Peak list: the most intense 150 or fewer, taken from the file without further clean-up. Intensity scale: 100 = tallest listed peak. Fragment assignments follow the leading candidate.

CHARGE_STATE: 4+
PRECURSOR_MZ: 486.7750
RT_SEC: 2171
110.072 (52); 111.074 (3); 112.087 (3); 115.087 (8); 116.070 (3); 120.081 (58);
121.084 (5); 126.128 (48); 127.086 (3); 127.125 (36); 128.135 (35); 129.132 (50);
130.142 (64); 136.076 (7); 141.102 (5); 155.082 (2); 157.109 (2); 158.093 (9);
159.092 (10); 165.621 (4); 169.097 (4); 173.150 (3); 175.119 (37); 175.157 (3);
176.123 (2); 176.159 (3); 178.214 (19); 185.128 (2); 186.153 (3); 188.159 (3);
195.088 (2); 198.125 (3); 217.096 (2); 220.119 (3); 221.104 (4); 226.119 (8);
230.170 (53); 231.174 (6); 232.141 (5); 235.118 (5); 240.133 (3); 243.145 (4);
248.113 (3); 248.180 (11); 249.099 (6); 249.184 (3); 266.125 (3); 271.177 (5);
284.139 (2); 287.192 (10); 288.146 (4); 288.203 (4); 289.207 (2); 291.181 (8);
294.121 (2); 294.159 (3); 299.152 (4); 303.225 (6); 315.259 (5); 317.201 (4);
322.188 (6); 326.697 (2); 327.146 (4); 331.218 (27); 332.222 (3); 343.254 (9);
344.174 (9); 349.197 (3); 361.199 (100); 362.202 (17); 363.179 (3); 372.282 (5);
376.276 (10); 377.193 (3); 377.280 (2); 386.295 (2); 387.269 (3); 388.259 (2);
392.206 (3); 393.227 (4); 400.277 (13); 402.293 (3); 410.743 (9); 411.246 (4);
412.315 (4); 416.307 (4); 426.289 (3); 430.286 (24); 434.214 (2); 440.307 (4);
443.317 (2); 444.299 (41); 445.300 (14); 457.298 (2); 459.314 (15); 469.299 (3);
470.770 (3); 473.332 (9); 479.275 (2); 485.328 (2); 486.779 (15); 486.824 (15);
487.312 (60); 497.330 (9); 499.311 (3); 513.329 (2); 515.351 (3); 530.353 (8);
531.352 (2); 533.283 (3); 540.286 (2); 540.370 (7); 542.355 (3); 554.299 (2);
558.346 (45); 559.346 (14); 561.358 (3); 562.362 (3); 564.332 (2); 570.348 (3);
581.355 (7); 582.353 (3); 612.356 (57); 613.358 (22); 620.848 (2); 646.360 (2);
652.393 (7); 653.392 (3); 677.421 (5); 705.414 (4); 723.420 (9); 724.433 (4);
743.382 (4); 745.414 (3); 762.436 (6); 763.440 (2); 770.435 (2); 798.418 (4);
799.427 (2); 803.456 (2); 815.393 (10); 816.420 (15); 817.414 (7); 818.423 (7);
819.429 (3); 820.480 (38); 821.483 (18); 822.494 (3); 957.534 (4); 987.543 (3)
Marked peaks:
* 175.119 = y1 +R
* 288.203 = y2 +L
* 387.269 = y3 +V
* 581.355 = y5 +HG
* 291.181 = y5++
* 652.393 = y6 +A
* 326.697 = y6++
* 723.420 = y7 +A
* 820.480 = y8 +P
* 410.743 = y8++
* 957.534 = y9 +H
* 479.275 = y9++
* 331.218 = b1 +[TMT6plex]-T
* 444.299 = b2 +L
* 558.346 = b3 +N
* 705.414 = b4 +F
* 762.436 = b5 +G
* 987.543 = b7 +PQ
* 157.109 = y1-H2O
* 158.093 = y1-NH3
* 271.177 = y2-NH3
* 564.332 = y5-NH3
* 803.456 = y8-NH3
* 426.289 = b2-H2O
* 745.414 = b5-NH3
* 554.299 = b8-NH3++
* 303.225 = a1
* 416.307 = a2
* 530.353 = a3
* 677.421 = a4
* 127.086 = int(GP-CO)
* 141.102 = int(PA-CO)
* 155.082 = int(GP)
* 169.097 = int(PA)
* 195.088 = int(HG)
* 198.125 = int(PQ-CO)
* 226.119 = int(PQ)
* 235.118 = int(HP)
* 240.133 = int(PAA)
* 266.125 = int(QH)
* 363.179 = int(PQH)
* 377.193 = int(HPAA)
* 434.214 = int(QHPA)
* 533.283 = int(PAAHGV)
* 110.072 = imm(H)
* 112.087 = imm(R-NH3)
* 120.081 = imm(F)
* 230.170 = cleaved tag
* 126.128 = tag reporter
* 127.125 = tag reporter
* 128.135 = tag reporter
* 129.132 = tag reporter
* 130.142 = tag reporter
* 111.074 = imm(H) iso1
* 121.084 = imm(F) iso1
* 176.123 = y1 iso1
* 231.174 = cleaved tag iso1
* 332.222 = b1 iso1
* 411.246 = y8++ iso1
* 445.300 = b2 iso1
* 531.352 = a3 iso1
* 559.346 = b3 iso1
* 582.353 = y5 iso1
* 653.392 = y6 iso1
* 763.440 = b5 iso1
* 821.483 = y8 iso1
* 822.494 = y8 iso2
Putative peptide: [TMT6plex]-TLNFGPQHPAAHGVLR
ID confidence: high, 99%
Not ruled out: none in contention
Modified residues: a TMT 6/10/11-plex tag on the N-terminus; Calculated monoisotopic mass: 1943.0693 Da; Mass error: +0.8 ppm; Bond coverage: 13 of 15; From protein: NADH dehydrogenase [ubiquinone] iron-sulfur protein 2, mitochondrial (Ndufs2, Q91WD5); Measured neutral mass: 1943.071 Da; Order not fixed by the main ion series: P6-Q7, H12-G13

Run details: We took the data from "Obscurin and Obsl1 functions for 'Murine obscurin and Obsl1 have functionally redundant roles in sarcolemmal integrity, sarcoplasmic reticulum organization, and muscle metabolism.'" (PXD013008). The specimen is from Mus musculus. The sample: run type: fraction series; material: soleus muscle. The peptides come from proteins digested with trypsin. These are HCD spectra acquired on LTQ Orbitrap Elite.